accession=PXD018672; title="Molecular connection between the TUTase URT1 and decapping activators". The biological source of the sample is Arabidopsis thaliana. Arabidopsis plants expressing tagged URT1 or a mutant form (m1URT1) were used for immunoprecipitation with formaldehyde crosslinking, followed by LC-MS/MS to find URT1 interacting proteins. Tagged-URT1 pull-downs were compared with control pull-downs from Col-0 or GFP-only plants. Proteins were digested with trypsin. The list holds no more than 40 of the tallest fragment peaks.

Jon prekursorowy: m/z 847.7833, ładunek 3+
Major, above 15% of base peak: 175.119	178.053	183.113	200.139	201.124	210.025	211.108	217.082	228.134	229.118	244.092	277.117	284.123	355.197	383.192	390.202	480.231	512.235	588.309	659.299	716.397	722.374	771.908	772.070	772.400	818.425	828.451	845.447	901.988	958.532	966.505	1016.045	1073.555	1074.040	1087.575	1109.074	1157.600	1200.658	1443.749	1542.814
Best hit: INPADVEFIVNELEIEKNVAER 90%
Calculated monoisotopic mass: 2540.3122 Da; Precursor error: +6.2 ppm; Measured neutral mass: 2540.328 Da; Order taken from the database: I1-N2, N11-E12, E16-K17, N18-E21
Identified fragments: 175.12 y1, 200.14 a2, 201.12 VE-CO internal, 211.11 b2-NH3, 228.13 b2, 229.12 VE internal, 244.09 NE internal, 277.12 EF internal, 284.12 PAD internal, 383.19 PADV internal, 390.20 EFI internal, 512.24 PADVE internal, 588.31 y5, 659.30 PADVEF internal, 722.37 y12 2+, 771.91 y13 2+, 772.07 y20 3+, 772.40 y20 3+ isotope, 828.45 y14 2+, 845.45 y7, 901.99 y15 2+, 958.53 y8, 966.51 y16 2+, 1016.05 y17 2+, 1073.56 y18 2+, 1087.58 y9, 1109.07 y19 2+, 1157.60 y20 2+, 1200.66 y10, 1443.75 y12, 1542.81 y13